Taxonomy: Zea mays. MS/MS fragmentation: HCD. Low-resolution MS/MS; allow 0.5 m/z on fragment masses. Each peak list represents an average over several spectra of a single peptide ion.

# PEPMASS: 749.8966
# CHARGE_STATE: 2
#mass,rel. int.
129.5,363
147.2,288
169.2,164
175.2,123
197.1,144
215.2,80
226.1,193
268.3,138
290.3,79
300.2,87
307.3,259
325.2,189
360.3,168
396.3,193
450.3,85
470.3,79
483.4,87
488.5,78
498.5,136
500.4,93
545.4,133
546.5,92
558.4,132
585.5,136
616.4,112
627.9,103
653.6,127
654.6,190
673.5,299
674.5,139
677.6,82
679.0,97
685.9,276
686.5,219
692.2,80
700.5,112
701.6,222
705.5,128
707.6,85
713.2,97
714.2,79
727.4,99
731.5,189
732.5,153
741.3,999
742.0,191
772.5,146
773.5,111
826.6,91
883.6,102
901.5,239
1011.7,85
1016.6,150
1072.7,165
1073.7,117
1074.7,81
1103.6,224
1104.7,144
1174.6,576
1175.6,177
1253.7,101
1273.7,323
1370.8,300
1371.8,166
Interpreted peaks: 147.2 y1; 360.3 y4; 488.5 y5; 545.4 y6; 616.4 y7; 673.5 y8; 772.5 y9; 901.5 y10; 1016.6 y11; 1103.6 y12; 1174.6 y13; 1273.7 y14; 1370.8 y15; 685.9 y15^2+; 226.1 b2; 325.2 b3; 396.3 b4; 483.4 b5; 727.4 b7; 826.6 b8; 1011.7 b11; 1253.7 b14; 470.3 y5-H2O; 307.3 b3-H2O; 741.3 precursor-H2O^2+; 674.5 y8 13C; 1104.7 y12 13C; 1175.6 y13 13C; 1371.8 y15 13C
Peptide: KPVASDEVGAGQGGVK (almost certain, 99%)
PTMs: none
Chemical formula: C63H107N19O23
Calculated monoisotopic mass: 1497.7787 Da
Share of listed intensity explained: 58%
Order not fixed by the main ion series: none